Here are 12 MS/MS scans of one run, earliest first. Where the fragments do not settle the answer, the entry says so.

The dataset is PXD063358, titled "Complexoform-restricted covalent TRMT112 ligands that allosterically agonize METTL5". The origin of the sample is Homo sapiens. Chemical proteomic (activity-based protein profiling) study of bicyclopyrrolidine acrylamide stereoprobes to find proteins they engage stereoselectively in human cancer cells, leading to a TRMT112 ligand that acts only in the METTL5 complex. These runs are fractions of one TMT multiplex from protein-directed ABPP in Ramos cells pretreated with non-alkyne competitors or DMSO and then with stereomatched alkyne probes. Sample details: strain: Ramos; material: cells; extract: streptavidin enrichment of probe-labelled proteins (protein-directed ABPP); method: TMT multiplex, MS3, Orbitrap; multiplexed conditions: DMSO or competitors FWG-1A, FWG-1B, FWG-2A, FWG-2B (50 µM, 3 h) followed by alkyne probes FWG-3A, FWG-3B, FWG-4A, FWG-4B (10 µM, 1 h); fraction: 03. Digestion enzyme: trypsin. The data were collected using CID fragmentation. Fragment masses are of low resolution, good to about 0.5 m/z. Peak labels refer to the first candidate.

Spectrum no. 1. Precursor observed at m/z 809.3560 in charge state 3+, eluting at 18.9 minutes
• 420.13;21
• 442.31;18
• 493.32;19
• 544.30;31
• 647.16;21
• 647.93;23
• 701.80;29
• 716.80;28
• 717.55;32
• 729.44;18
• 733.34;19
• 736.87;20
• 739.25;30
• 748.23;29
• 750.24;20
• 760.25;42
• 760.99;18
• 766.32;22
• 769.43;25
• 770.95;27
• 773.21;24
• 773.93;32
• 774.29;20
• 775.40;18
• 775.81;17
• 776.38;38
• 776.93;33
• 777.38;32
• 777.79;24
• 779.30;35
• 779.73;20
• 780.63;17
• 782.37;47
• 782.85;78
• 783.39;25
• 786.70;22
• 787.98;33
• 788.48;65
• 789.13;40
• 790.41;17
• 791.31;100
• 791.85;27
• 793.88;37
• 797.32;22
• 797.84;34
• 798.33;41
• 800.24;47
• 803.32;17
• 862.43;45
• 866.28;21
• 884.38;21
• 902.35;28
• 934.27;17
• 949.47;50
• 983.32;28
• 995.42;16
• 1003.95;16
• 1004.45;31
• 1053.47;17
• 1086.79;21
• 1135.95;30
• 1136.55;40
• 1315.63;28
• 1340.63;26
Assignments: 782.85 -> b11²⁺; 949.47 -> y8; 862.43 -> y7; 773.93 -> b11-H2O²⁺; 739.25 -> b10²⁺; 1315.63 -> y11; 983.32 -> b6; 1340.63 -> b9; 866.28 -> b5-H2O; 420.13 -> b1; 884.38 -> b5; 1053.47 -> b16-H2O²⁺; 1003.95 -> y17²⁺
Matches:
#1 [TMTpro]-DSGC[Carbamidomethyl]C[Carbamidomethyl]VQNDHSGC[Carbamidomethyl]IQTQR 0.90
Formula: C87[13C]7H153N31[15N]2O36S3; Mass error: -1.3 ppm; Share of listed intensity explained: 22%

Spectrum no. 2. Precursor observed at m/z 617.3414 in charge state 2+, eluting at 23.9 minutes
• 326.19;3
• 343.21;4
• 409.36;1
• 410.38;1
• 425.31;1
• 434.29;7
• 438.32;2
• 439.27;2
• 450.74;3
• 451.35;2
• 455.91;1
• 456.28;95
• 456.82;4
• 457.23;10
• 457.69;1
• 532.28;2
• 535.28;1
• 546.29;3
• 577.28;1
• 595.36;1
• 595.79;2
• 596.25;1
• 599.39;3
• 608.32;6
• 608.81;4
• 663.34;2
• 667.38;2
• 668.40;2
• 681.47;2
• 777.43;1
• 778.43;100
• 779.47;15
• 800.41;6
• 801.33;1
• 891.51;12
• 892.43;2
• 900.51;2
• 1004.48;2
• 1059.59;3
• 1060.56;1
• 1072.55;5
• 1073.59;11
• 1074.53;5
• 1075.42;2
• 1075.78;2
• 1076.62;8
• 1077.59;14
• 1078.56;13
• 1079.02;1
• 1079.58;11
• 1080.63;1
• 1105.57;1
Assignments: 778.43 -> b4; 456.28 -> y4; 779.47 -> b4 isotope; 891.51 -> b5; 434.29 -> b1; 608.32 -> precursor-H2O²⁺; 800.41 -> y7; 343.21 -> y3; 326.19 -> y3-NH3; 1059.59 -> b7; 439.27 -> y4-NH3; 892.43 -> b5 isotope; 1060.56 -> b7 isotope; 801.33 -> y7 isotope
Matches:
#1 [TMTpro]-ETQDLPAR 0.99
Formula: C46[13C]7H89N13[15N]2O18; Mass error: -0.2 ppm; Share of listed intensity explained: 66%

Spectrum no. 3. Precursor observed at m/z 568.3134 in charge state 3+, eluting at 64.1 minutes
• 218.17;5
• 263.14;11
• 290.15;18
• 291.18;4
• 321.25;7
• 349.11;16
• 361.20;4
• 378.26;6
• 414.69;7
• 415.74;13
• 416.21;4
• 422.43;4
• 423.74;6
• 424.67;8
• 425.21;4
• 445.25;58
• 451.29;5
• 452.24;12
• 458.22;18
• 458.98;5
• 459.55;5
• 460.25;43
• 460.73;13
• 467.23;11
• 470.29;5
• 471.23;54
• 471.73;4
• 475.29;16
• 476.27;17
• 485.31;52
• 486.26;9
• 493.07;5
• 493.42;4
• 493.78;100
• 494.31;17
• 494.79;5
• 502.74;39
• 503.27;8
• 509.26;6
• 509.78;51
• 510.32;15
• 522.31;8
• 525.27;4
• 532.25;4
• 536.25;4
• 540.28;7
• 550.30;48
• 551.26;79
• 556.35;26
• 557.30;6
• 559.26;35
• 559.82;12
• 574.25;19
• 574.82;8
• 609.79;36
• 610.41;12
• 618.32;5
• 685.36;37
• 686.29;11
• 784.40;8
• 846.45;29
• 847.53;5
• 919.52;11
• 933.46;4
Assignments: 485.31 -> y5; 509.78 -> b7²⁺; 685.36 -> y7; 609.79 -> b9²⁺; 556.35 -> y6; 574.25 -> b8²⁺; 919.52 -> b6; 686.29 -> y7 isotope; 467.23 -> y5-H2O; 486.26 -> y5 isotope; 784.40 -> y8; 557.30 -> y6 isotope; 493.07 -> y10²⁺; 618.32 -> b3
Matches:
#1 [TMTpro]-EAITEAVEAPAAAR 0.90
Formula: C67[13C]7H124N18[15N]2O25; Mass error: -2.2 ppm; Share of listed intensity explained: 26%

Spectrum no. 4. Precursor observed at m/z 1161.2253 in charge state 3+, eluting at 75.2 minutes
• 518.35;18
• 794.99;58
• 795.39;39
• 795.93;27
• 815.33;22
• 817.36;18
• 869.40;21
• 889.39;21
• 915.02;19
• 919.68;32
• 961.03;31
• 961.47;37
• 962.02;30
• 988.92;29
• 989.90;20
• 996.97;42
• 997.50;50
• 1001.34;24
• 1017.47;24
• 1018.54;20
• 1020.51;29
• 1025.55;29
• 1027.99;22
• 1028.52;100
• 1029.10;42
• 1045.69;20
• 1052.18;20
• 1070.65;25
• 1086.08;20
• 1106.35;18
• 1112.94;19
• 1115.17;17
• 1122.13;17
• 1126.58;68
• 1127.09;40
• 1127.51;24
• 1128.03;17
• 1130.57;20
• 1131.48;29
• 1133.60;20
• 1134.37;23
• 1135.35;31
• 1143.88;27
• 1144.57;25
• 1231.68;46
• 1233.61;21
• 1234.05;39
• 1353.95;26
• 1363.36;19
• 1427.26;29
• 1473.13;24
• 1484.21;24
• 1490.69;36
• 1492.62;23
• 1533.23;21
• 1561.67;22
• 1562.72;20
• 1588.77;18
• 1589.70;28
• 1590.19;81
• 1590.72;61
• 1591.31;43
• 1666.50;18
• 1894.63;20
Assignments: 1590.19 -> b28²⁺; 794.99 -> b12²⁺; 1231.68 -> y10 or b9; 996.97 -> b17²⁺; 961.47 -> b16²⁺; 1490.69 -> y13; 919.68 -> b6; 1017.47 -> y8; 1561.67 -> y14; 889.39 -> y7; 1130.57 -> b8; 1562.72 -> y14 isotope; 1018.54 -> y8 isotope; 518.35 -> y4; 817.36 -> y15²⁺; 1588.77 -> b12
Matches:
#1 [TMTpro]-RTAQASPNTELDFGGAAGSDVDQEEIVDER 0.90
Formula: C138[13C]7H230N40[15N]2O57; Mass error: -0.7 ppm; Share of listed intensity explained: 27%

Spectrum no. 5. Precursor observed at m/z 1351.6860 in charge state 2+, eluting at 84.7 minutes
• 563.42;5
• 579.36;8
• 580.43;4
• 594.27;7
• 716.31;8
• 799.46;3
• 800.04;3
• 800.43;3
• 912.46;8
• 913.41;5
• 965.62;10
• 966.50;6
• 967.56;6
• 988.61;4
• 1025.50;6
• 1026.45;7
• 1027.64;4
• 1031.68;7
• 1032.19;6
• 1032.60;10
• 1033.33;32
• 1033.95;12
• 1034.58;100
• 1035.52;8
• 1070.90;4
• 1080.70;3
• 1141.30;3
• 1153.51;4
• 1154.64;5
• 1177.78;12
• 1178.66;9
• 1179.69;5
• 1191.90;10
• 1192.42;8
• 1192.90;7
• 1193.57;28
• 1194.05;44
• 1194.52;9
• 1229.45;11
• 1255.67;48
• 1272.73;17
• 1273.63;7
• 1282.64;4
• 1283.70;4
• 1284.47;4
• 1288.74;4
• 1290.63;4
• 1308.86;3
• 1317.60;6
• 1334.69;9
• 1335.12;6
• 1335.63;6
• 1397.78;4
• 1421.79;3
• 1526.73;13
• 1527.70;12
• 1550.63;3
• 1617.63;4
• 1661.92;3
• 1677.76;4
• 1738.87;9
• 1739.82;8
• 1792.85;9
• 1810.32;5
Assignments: 1177.78 -> y8; 1033.95 -> y15²⁺; 965.62 -> y6; 1178.66 -> y8 isotope; 579.36 -> y2; 912.46 -> b5; 1025.50 -> b6; 966.50 -> y6 isotope; 913.41 -> b5 isotope; 1282.64 -> b8; 1283.70 -> b8 isotope; 1153.51 -> b7; 1677.76 -> y12; 1288.74 -> y9-H2O; 580.43 -> y2 isotope; 1080.70 -> y7; 799.46 -> b4
Matches:
#1 [TMTpro]-DSEYLLQENEPDGTLDQK[TMTpro] 0.90
Formula: C104[13C]14H186N24[15N]4O43; Mass error: -0.2 ppm; Share of listed intensity explained: 16%

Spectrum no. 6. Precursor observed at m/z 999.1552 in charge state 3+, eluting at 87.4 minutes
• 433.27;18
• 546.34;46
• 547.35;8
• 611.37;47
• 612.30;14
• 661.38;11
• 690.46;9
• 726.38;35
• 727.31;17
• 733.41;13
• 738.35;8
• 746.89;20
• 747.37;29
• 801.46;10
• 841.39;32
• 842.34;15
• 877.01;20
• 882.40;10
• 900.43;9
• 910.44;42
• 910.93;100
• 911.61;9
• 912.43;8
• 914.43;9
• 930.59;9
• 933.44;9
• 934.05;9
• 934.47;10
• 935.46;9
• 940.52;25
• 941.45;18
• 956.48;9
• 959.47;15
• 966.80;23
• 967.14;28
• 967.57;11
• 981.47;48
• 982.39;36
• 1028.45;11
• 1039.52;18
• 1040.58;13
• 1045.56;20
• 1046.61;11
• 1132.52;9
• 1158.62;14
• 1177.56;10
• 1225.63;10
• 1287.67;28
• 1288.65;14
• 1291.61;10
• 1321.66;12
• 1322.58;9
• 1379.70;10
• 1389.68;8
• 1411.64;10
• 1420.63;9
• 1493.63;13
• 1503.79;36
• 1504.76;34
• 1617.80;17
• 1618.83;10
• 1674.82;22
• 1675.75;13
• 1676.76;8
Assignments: 611.37 -> y5; 546.34 -> b2; 910.44 -> y18-H2O²⁺; 1503.79 -> b11; 726.38 -> y6; 1504.76 -> b11 isotope; 841.39 -> y7; 1287.67 -> b9; 967.14 -> y19-H2O²⁺; 940.52 -> y8; 1674.82 -> b14; 1045.56 -> b7; 746.89 -> y15²⁺; 1039.52 -> y9; 941.45 -> y8 isotope; 433.27 -> b1; 1617.80 -> b13; 727.31 -> y6 isotope; 842.34 -> y7 isotope; 612.30 -> y5 isotope; 1158.62 -> b8; 1288.65 -> b9 isotope; 1040.58 -> y9 isotope; 1675.75 -> b14 isotope; 1321.66 -> y12; 1046.61 -> b7 isotope; 661.38 -> y12²⁺; 1028.45 -> b18²⁺ or b7-NH3; 1411.64 -> b25²⁺; 1618.83 -> b13 isotope; 801.46 -> b5; 1225.63 -> y24²⁺; 1322.58 -> y12 isotope; 930.59 -> b6; 547.35 -> b2 isotope
Matches:
#1 [TMTpro]-QIPSAEDLETDGGGPGQVVDDGLEHR 0.99
Formula: C119[13C]7H200N34[15N]2O48; Mass error: -1.8 ppm; Share of listed intensity explained: 59%

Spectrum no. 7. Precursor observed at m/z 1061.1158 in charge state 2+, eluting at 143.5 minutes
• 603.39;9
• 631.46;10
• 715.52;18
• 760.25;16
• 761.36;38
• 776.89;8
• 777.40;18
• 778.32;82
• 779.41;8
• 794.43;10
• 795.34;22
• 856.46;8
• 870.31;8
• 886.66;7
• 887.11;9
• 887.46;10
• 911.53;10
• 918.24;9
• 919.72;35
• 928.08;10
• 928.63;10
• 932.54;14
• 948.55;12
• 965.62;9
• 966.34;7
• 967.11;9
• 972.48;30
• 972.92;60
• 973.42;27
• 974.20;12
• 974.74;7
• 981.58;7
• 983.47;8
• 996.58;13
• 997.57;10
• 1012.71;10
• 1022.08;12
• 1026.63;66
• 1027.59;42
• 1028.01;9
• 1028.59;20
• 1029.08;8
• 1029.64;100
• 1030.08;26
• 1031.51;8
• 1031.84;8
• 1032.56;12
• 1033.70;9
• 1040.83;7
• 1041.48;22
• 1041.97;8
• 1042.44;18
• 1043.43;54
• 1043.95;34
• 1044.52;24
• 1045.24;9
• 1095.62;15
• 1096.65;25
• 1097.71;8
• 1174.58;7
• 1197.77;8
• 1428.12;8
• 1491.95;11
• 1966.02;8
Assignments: 778.32 -> b4; 1026.63 -> y6; 1027.59 -> y6 isotope; 761.36 -> b4-NH3; 715.52 -> y3; 1095.62 -> b7; 996.58 -> b6; 997.57 -> b6 isotope; 631.46 -> b3; 911.53 -> y5-H2O; 603.39 -> a3; 779.41 -> b4 isotope; 1174.58 -> b8-H2O
Matches:
#1 [TMTpro]-INVFM[Oxidation]AVPTIYTK[TMTpro] 0.99
Formula: C87[13C]14H163N17[15N]4O25S; Mass error: -1.4 ppm; Share of listed intensity explained: 28%

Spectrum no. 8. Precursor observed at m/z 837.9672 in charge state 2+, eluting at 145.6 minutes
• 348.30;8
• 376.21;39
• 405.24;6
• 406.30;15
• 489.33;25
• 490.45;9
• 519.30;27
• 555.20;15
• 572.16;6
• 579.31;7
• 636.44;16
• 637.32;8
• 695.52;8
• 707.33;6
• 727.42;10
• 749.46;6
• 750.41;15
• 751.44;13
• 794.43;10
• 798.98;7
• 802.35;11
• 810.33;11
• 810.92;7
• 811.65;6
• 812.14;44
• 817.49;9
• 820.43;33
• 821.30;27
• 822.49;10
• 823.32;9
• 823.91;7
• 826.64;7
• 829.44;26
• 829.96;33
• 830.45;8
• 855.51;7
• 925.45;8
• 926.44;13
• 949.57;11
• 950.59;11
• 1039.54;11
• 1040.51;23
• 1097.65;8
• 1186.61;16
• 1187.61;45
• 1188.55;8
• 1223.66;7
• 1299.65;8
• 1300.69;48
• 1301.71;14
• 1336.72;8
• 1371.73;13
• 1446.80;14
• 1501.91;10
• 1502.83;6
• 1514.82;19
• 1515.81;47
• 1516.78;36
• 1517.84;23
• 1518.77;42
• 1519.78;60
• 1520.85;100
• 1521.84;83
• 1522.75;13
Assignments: 376.21 -> b1; 489.33 -> b2; 636.44 -> b3; 1186.61 -> y10; 750.41 -> b4; 1039.54 -> y9; 949.57 -> b6; 490.45 -> b2 isotope; 348.30 -> a1; 1299.65 -> y11; 925.45 -> y8; 1336.72 -> b10-NH3; 637.32 -> b3 isotope; 1223.66 -> b9-NH3; 579.31 -> y5
Matches:
#1 [TMTpro]-ALFNAQFGSIFR 0.90
Formula: C73[13C]7H120N18[15N]2O19; Mass error: -0.9 ppm; Share of listed intensity explained: 16%

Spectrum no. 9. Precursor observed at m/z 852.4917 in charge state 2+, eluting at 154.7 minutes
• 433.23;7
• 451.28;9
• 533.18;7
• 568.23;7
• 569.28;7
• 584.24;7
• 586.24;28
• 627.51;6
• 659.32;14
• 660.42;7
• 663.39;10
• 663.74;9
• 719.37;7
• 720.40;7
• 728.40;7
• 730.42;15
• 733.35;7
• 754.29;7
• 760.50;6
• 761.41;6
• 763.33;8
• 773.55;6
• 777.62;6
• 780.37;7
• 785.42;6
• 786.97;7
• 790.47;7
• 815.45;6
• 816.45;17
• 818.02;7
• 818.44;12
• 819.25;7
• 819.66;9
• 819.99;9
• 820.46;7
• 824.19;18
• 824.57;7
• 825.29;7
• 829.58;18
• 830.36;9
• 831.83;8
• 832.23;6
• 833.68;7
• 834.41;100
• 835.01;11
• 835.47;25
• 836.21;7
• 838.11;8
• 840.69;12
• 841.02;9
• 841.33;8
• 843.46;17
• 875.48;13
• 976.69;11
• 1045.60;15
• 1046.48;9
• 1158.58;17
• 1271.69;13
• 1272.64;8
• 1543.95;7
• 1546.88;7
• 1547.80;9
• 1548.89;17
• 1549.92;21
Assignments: 829.58 -> b5; 1158.58 -> y10; 843.46 -> precursor-H2O²⁺; 730.42 -> b4; 1045.60 -> y9; 659.32 -> b3; 1271.69 -> y11; 875.48 -> y7; 976.69 -> b6; 451.28 -> y3; 1046.48 -> y9 isotope; 1272.64 -> y11 isotope; 728.40 -> y6; 660.42 -> b3 isotope
Matches:
#1 [TMTpro]-QLLAVFGGYYIR 0.99
Formula: C76[13C]7H127N17[15N]2O19; Mass error: -2.5 ppm; Share of listed intensity explained: 24%

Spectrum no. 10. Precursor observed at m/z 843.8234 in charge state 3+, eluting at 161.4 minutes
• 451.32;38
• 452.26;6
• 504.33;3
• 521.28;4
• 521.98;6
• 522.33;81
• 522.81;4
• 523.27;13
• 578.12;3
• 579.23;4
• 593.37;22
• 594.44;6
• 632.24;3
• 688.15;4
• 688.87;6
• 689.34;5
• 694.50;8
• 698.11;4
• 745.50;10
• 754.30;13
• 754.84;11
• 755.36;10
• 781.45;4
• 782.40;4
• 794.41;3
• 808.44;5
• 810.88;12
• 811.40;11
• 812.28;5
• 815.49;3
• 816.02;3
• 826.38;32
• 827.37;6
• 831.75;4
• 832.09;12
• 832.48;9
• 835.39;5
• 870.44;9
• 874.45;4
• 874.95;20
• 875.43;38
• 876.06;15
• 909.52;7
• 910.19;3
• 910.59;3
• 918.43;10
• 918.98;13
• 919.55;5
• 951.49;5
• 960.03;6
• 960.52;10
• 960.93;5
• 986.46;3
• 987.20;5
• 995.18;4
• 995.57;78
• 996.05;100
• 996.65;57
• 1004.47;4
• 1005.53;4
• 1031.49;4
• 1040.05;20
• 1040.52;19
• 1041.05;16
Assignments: 996.05 -> y17²⁺; 522.33 -> y2; 451.32 -> y1; 875.43 -> b14²⁺; 593.37 -> y3; 1040.52 -> b18²⁺; 754.30 -> b11²⁺; 918.98 -> b15²⁺; 810.88 -> b12²⁺; 745.50 -> b11-H2O²⁺; 870.44 -> b5; 694.50 -> y4; 594.44 -> y3 isotope; 521.28 -> b2-H2O
Matches:
#1 [TMTpro]-M[Oxidation]SFIAPNLSIIIGASTAAK[TMTpro] 0.99
Formula: C102[13C]14H195N23[15N]4O32S; Mass error: -2.0 ppm; Share of listed intensity explained: 44%

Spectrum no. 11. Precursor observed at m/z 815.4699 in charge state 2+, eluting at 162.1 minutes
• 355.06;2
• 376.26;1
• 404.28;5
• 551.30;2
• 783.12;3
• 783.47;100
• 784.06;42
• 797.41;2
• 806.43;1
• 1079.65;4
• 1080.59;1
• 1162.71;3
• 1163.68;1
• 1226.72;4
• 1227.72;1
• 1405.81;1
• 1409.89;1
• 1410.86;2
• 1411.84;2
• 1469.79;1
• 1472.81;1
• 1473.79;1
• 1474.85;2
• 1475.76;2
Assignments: 404.28 -> b1; 1079.65 -> y9; 1226.72 -> y10; 551.30 -> b2; 1080.59 -> y9 isotope; 376.26 -> a1; 1227.72 -> y10 isotope
Matches:
#1 [TMTpro]-VM[Oxidation]PSSFFLLLR 0.60

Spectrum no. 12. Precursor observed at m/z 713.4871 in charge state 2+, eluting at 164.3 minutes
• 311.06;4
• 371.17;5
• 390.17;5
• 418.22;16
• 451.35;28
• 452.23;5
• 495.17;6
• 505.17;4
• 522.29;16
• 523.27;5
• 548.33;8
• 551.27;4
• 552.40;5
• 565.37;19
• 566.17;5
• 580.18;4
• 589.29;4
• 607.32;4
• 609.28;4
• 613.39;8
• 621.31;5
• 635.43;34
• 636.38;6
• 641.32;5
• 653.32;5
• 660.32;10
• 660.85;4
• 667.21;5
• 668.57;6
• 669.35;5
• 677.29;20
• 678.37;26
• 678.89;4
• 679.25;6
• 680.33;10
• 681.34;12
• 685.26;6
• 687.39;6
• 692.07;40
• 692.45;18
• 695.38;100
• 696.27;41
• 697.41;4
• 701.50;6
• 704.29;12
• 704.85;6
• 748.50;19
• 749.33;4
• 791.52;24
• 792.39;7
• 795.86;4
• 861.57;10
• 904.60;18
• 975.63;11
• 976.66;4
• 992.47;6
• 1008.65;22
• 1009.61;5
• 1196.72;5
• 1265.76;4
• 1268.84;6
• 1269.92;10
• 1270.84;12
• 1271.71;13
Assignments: 635.43 -> y3; 451.35 -> y1; 678.37 -> b3; 791.52 -> b4; 1008.65 -> y6; 565.37 -> b2; 748.50 -> y4; 904.60 -> b5; 418.22 -> b1; 522.29 -> y2; 704.29 -> precursor-H2O²⁺; 975.63 -> b6; 861.57 -> y5; 660.32 -> b3-H2O; 548.33 -> b2-NH3; 792.39 -> b4 isotope; 636.38 -> y3 isotope; 523.27 -> y2 isotope; 452.23 -> y1 isotope; 1009.61 -> y6 isotope; 749.33 -> y4 isotope; 976.66 -> b6 isotope
Matches:
#1 [TMTpro]-LFLILAK[TMTpro] 0.99
Formula: C58[13C]14H122N10[15N]4O14; Mass error: -1.4 ppm; Share of listed intensity explained: 41%